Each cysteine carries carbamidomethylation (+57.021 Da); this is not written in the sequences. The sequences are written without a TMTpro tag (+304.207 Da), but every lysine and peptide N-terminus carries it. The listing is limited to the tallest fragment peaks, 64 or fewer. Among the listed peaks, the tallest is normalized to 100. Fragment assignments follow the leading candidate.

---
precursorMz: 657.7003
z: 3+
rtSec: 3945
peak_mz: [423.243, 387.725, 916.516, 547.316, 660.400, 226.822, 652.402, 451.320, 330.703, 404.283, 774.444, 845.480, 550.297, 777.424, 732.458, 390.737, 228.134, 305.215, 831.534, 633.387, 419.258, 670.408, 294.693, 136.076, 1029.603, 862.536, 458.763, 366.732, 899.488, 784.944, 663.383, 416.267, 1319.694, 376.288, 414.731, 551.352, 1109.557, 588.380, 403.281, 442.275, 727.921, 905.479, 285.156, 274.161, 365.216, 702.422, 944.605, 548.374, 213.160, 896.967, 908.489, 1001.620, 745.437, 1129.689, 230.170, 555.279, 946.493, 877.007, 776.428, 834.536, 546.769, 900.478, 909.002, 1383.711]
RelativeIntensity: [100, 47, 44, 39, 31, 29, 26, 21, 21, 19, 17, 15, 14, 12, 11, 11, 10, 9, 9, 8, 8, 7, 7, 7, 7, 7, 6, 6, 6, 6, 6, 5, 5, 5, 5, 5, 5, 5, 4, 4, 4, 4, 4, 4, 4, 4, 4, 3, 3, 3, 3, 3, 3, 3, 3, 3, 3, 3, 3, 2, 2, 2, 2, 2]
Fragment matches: 451.320: y1 +K | 588.380: y2 +H | 294.693: y2 2+ | 702.422: y3 +N | 946.493: y5 +DE | 1109.557: y6 +Y | 555.279: y6 2+ | 1319.694: y8 +PI | 404.283: b1 +V | 551.352: b2 +F | 652.402: b3 +T | 862.536: b5 +PI | 1383.711: b9 | 546.769: y6-NH3 2+ | 376.288: a1 | 834.536: a5 | 136.076: Y immonium | 305.215: cleaved tag
Putative IDs:
1) VFTPIYDENHK, probability 99%
Elemental formula: C79[13C]14H141N17[15N]4O25
Error: +1.6 ppm
Matched intensity: 20%
Bond coverage: 8 of 10
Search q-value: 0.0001
Residues the ladder does not order: P4-I5, D7-E8

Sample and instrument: The proteins were cleaved with trypsin. The measurements were made on Orbitrap Fusion Lumos.